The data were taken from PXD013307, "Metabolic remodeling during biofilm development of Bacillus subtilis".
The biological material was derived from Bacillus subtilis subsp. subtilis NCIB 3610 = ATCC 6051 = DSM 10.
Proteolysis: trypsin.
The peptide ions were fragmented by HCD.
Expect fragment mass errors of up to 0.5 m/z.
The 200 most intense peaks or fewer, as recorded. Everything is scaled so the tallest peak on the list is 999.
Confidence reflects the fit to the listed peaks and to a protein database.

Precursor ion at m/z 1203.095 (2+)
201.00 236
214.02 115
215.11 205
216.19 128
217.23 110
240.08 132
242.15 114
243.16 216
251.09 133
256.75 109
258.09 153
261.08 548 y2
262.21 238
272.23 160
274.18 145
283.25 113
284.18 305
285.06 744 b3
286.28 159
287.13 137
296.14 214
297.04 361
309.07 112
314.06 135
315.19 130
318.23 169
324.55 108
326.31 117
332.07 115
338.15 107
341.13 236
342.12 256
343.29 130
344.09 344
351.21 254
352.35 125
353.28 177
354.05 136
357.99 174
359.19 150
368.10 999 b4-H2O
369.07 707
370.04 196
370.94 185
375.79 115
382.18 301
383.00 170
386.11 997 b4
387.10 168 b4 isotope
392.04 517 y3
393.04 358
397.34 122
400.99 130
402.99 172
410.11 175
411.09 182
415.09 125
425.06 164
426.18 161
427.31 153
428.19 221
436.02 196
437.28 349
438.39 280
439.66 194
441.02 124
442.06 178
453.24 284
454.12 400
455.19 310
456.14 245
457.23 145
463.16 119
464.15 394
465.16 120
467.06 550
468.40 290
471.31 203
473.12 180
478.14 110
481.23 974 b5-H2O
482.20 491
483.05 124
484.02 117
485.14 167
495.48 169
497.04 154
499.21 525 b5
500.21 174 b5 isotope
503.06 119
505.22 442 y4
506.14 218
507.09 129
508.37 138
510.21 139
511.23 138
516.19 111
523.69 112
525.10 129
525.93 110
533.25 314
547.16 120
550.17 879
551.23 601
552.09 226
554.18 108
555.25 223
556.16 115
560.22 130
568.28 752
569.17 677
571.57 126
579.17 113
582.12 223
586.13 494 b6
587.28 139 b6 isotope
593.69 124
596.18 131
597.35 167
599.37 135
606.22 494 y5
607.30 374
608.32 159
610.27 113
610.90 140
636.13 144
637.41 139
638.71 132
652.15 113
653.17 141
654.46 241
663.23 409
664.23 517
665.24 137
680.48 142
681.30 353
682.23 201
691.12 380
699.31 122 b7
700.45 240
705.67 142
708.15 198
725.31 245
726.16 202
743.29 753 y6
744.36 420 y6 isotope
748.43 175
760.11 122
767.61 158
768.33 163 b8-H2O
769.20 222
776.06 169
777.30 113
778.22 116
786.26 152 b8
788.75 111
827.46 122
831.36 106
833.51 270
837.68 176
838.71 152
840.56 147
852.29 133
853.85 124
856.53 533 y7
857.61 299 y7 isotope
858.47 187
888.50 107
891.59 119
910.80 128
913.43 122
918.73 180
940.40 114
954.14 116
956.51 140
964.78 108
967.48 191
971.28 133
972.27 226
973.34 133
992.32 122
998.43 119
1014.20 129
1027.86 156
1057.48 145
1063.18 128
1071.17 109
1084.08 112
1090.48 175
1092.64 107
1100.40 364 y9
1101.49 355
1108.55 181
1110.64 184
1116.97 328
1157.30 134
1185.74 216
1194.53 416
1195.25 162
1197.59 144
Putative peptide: ANVTLSISTSAMEEDIHTLMNK
Match probability: 99%
Calculated monoisotopic mass: 2404.1614 Da; Bond coverage: 13 of 21; Organism: Bacillus subtilis; Precursor neutral mass: 2404.175 Da; Residues whose order the peaks leave open: A1-V3, T9-E13, E14-D15, N21-K22